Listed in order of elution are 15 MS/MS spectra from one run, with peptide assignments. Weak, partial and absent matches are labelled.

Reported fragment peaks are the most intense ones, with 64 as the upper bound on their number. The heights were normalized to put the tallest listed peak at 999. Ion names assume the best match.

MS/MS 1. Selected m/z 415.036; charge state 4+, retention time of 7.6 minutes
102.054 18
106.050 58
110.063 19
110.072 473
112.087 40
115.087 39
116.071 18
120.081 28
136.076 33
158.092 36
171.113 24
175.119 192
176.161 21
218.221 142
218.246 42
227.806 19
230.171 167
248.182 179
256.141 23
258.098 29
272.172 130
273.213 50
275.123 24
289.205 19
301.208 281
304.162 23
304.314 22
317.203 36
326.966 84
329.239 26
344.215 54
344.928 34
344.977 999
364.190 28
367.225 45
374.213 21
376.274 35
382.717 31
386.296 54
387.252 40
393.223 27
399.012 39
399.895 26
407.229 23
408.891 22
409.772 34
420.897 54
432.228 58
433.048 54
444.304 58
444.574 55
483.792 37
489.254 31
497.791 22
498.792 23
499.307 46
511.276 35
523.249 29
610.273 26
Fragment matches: -
Rank 1: unknown

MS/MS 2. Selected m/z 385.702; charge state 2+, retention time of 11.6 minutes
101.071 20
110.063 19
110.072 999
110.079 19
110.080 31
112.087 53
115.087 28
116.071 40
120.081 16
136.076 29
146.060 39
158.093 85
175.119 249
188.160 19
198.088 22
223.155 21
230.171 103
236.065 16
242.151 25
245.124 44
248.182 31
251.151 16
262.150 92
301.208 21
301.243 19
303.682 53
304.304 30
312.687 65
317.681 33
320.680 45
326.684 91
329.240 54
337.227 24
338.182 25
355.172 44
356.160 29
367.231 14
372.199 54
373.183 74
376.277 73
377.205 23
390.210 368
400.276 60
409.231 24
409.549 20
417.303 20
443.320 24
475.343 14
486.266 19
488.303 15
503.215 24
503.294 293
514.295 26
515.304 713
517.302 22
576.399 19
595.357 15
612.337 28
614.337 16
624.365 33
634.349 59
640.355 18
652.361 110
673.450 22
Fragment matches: -
Rank 1: no peptide assigned
A peptide near this m/z would explain some peaks: (tmt)-VADHIQSR, charge 3, m/z 385.55; its peaks: y(1) = 175.119; y(2) = 262.150; y(3) = 390.210; b(2) = 400.276; y(4) = 503.294; b(3) = 515.304; y(5) = 640.355; b(4) = 652.361

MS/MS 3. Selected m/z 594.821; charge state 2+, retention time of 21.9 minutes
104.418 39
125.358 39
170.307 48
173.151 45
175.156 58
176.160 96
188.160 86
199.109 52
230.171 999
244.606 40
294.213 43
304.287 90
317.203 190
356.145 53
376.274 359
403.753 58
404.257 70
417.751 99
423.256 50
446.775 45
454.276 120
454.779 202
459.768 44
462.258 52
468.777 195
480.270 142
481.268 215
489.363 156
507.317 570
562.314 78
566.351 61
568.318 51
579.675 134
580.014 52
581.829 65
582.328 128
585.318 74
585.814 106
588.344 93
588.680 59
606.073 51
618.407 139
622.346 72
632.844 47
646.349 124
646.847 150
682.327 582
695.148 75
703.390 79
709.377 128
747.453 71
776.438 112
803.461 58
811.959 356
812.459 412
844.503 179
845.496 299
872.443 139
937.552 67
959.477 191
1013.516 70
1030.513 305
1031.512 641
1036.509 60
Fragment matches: -
Rank 1: unknown

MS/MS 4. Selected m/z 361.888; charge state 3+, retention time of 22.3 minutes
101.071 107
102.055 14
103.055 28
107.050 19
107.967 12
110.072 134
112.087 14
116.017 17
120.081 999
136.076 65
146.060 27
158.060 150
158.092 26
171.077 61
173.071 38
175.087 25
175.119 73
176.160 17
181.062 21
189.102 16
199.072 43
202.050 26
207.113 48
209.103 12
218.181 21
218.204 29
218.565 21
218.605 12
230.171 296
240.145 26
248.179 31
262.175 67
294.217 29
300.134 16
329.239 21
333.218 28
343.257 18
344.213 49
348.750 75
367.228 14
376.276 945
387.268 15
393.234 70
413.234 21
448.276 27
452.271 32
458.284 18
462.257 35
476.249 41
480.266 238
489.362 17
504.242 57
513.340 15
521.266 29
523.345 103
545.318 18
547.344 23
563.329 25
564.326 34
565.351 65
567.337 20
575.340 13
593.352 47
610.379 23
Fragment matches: -
Rank 1: no confident match

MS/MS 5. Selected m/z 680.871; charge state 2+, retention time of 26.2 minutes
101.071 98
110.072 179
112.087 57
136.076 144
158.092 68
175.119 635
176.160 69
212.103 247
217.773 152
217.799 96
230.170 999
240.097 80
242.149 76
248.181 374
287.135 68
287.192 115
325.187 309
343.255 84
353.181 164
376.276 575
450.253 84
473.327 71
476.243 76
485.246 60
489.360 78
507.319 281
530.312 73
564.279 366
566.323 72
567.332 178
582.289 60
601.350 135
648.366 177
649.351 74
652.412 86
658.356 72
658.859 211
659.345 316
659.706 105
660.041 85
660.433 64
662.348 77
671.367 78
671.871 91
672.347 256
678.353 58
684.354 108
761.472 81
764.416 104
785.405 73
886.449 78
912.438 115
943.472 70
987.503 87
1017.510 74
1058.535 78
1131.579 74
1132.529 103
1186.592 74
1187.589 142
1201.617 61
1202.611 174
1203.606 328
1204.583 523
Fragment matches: -
Rank 1: not identified
A peptide near this m/z would explain some peaks: (tmt)-GYSFTTTAER, charge 2, m/z 681.35; its peaks: y(1) = 175.119; b(2) = 450.253; y(4) = 476.243; b(4) = 684.354; b(5) = 785.405; b(6) = 886.449; y(8) = 912.438; b(7) = 987.503; b(8) = 1058.535

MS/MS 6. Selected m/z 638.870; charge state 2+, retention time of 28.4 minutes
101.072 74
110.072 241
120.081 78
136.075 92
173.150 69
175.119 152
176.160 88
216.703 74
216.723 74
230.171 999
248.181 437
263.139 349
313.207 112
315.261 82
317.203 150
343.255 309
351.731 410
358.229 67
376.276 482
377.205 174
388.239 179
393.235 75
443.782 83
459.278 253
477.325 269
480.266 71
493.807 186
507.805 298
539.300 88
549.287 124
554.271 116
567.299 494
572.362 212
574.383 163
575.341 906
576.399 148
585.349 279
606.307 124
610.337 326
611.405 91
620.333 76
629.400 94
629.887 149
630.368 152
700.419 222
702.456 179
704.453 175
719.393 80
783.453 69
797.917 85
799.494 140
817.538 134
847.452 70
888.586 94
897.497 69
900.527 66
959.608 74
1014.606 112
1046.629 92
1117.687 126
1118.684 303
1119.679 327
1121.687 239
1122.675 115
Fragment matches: -
Rank 1: no confident match
A peptide near this m/z would explain some peaks: (tmt)-SAALQVTK(tmt), charge 2, m/z 638.41; its peaks: y(1) = 376.276; b(2) = 388.239; b(3) = 459.278; y(2) = 477.325; b(4) = 572.362; b(5) = 700.419; y(4) = 704.453; y(5) = 817.538; y(7) = 959.608

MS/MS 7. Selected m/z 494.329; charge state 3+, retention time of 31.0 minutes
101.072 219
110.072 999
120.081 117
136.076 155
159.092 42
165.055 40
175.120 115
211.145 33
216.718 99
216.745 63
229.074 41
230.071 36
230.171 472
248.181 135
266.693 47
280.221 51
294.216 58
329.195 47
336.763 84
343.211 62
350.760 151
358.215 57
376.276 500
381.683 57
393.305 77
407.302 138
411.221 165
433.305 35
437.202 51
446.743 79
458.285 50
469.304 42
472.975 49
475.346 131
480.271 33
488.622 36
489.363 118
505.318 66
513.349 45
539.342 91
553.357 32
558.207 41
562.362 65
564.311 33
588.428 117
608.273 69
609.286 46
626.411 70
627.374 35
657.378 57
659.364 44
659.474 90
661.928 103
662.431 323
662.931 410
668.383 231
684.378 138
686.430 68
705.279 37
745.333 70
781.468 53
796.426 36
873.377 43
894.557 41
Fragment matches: -
Rank 1: no peptide assigned

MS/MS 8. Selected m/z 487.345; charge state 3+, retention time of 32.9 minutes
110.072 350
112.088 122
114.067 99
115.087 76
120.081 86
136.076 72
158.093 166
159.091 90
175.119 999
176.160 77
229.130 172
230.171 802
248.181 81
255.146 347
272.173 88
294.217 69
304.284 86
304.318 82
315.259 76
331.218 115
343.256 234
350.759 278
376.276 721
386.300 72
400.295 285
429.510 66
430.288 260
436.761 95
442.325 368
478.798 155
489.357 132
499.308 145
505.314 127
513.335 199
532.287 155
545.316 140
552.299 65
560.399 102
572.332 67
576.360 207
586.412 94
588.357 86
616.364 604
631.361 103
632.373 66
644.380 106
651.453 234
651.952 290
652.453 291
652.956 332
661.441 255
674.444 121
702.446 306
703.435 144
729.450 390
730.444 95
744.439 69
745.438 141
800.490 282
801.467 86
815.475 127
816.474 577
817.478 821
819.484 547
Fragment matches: y(1) = 376.276; y(2) = 489.357; y(3) = 560.399; y(4) = 661.441; b(1)++ = 294.217; b(2)++ = 350.759; b(3)++ = 400.295; tag ion = 230.171
Rank 1: (tmt)-K(tmt)LVTAIK(tmt) (80%)

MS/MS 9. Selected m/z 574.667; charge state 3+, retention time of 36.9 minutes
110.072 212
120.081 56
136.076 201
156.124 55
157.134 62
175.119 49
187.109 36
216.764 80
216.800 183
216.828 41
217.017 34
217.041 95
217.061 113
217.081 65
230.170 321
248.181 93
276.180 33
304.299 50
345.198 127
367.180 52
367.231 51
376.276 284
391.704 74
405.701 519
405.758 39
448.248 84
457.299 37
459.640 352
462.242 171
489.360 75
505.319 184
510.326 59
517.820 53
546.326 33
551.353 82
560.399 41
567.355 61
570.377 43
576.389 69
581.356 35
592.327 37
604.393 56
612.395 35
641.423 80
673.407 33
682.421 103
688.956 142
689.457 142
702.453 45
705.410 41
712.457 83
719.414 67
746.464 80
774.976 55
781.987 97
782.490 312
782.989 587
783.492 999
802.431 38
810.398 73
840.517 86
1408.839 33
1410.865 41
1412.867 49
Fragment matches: -
Rank 1: none found

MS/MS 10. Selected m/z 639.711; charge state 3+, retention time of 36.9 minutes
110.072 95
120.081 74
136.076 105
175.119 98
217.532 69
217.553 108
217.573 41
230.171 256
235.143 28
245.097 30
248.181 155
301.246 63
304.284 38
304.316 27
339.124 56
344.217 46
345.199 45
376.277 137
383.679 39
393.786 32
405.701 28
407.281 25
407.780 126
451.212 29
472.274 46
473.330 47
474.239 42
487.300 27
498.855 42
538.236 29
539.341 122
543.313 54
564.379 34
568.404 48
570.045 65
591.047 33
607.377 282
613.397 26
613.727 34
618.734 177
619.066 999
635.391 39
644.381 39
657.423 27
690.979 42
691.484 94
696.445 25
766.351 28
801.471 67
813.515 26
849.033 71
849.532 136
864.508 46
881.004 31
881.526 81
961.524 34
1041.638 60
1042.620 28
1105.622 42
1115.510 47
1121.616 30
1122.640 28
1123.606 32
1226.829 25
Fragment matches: -
Rank 1: unknown

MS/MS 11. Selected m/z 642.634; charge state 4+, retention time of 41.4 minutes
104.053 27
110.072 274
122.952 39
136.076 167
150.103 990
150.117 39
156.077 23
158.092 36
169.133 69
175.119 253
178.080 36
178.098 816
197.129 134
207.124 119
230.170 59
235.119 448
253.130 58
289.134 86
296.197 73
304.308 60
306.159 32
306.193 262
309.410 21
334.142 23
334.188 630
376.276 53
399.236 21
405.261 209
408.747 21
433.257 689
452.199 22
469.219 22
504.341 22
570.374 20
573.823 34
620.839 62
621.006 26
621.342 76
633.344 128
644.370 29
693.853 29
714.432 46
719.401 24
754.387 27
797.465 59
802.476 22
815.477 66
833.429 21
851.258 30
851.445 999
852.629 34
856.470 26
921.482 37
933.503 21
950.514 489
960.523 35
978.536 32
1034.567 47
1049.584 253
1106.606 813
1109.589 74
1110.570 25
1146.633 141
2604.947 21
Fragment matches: -
Rank 1: unknown

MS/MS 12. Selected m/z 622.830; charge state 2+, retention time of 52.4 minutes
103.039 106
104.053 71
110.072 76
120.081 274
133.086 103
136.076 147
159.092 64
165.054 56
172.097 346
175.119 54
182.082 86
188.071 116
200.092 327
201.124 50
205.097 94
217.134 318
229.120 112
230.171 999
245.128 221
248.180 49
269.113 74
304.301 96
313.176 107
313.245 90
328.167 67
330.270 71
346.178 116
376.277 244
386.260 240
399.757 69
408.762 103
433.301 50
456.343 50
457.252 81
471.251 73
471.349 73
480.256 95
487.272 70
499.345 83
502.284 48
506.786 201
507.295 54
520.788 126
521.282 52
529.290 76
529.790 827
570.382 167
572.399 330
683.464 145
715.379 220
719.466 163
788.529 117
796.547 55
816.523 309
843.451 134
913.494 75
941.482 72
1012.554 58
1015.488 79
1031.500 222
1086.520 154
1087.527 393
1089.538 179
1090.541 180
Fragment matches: -
Rank 1: no reliable match

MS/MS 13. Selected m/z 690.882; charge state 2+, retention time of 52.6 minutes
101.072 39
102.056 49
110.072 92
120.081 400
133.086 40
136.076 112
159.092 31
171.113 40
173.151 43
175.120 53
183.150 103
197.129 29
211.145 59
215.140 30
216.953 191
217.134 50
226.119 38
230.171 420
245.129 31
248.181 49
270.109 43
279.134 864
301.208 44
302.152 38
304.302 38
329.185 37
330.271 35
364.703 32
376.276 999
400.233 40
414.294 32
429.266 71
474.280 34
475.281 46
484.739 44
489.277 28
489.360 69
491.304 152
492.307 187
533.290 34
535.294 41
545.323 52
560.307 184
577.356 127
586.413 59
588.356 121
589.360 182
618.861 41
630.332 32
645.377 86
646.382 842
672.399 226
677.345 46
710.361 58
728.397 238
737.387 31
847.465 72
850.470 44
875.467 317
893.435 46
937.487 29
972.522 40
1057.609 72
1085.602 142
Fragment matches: -
Rank 1: unassigned

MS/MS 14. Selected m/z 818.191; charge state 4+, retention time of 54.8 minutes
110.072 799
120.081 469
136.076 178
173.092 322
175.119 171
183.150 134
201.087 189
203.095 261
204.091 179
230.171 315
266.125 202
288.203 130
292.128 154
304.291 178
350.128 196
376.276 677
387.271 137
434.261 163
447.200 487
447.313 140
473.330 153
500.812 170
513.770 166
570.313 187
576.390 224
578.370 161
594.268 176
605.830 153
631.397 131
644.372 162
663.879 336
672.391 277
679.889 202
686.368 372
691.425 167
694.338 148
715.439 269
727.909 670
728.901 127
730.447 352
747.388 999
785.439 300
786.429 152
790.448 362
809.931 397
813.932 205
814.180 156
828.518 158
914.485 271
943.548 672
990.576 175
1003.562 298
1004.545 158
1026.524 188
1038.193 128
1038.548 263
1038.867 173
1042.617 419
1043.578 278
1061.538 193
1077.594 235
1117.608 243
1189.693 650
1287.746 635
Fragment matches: -
Rank 1: unidentified
A peptide near this m/z would explain some peaks: (tmt)-ENVNVEEM(ox)FNC(cam)ITELVLR, charge 3, m/z 818.75; its peaks: y(1) = 175.119; y(2) = 288.203; y(3) = 387.271; b(4) = 686.368; y(6) = 730.447; b(5) = 785.439; y(8) = 1003.562; y(9) = 1117.608

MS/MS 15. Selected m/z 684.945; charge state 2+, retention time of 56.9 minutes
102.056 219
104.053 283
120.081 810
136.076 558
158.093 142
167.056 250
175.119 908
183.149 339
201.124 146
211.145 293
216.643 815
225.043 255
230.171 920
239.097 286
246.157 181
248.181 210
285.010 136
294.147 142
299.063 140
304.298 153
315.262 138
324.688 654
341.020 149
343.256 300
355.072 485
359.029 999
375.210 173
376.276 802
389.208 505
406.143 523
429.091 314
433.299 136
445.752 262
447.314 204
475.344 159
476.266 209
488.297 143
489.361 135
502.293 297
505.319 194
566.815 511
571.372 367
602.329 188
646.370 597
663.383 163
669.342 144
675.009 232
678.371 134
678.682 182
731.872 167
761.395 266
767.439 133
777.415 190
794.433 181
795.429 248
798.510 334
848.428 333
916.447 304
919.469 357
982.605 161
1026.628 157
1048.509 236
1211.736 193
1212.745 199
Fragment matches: y(1) = 175.119; y(7) = 798.510; y(9) = 1026.628; b(1) = 343.256; b(3) = 571.372; b(7) = 982.605; y(1)-NH3 = 158.093; a(1) = 315.262; tag ion = 230.171
Rank 1: (tmt)-LLDNLLALVR (40%)
Likely co-fragmented peptide: (tmt)-RFDEILEASDGIMVAR, charge 3, m/z 684.37; its peaks: y(2) = 246.157; y(4) = 476.266; y(6) = 646.370; y(7) = 761.395; y(8) = 848.428; y(9) = 919.469; y(10) = 1048.509

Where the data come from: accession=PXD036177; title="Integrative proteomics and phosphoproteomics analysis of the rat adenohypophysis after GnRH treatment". Origin (species): Rattus norvegicus. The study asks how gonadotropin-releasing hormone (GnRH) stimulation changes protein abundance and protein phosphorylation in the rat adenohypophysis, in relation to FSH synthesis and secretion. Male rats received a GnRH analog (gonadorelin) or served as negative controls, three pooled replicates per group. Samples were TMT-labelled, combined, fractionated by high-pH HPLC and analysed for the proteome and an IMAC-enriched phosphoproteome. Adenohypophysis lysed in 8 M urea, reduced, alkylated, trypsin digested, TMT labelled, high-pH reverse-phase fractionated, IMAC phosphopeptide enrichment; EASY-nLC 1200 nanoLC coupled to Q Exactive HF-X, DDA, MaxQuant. Conditions of this sample: material: adenohypophysis; multiplexed conditions: negative control and GnRH (gonadorelin) treated. Protease: trypsin. Fragmentation type: HCD.